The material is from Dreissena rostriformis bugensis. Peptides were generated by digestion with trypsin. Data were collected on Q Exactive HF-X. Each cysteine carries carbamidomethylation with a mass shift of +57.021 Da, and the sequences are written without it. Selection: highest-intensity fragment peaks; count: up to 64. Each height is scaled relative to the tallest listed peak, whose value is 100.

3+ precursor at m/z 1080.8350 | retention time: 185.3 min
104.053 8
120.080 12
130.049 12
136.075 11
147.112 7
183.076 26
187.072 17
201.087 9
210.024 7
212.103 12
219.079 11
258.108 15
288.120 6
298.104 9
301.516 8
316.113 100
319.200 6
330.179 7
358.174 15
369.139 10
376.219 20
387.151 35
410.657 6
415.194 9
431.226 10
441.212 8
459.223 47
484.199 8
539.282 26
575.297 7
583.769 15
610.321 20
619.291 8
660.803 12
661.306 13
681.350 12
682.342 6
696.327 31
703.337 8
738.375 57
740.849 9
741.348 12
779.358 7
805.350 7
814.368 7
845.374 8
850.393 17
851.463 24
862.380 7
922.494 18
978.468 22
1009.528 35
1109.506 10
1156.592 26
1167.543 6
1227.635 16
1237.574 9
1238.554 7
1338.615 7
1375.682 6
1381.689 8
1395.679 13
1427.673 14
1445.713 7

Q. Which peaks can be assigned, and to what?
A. 316.11 -> b3, 738.38 -> y8, 459.22 -> int(PPYT), 387.15 -> b4, 1009.53 -> y11, 1156.59 -> y12, 183.08 -> b2-H2O, 539.28 -> y5, 851.46 -> y9, 610.32 -> y6, 376.22 -> y4, 922.49 -> y10, 187.07 -> int(AD), 1227.64 -> y13, 358.17 -> int(PPY), 258.11 -> int(ADA), 1427.67 -> y29++, 1395.68 -> y29-CH4SO++, 130.05 -> b1, 681.35 -> y7, 120.08 -> F immonium, 219.08 -> int(AM[Oxidation]), 136.08 -> Y immonium, 369.14 -> b4-H2O, 298.10 -> b3-H2O, 201.09 -> b2, 484.20 -> b5, 845.37 -> b8, 104.05 -> M immonium, 147.11 -> y1, 1445.71 -> y15, 288.12 -> a3, 319.20 -> y3

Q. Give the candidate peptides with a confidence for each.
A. [Acetyl]-SADAPPYTPFFGAMGATAAM[Oxidation]AFSALGAAYGTAK
Match probability: 90%
Lower-ranked matches: [Acetyl]-SADAPPYTPFFGAM[Oxidation]GATAAMAFSALGAAYGTAK (10%)

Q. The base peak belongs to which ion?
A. The annotation at m/z 316.113 is b3, which stands for the first 3 residues (SAD), charge 1+.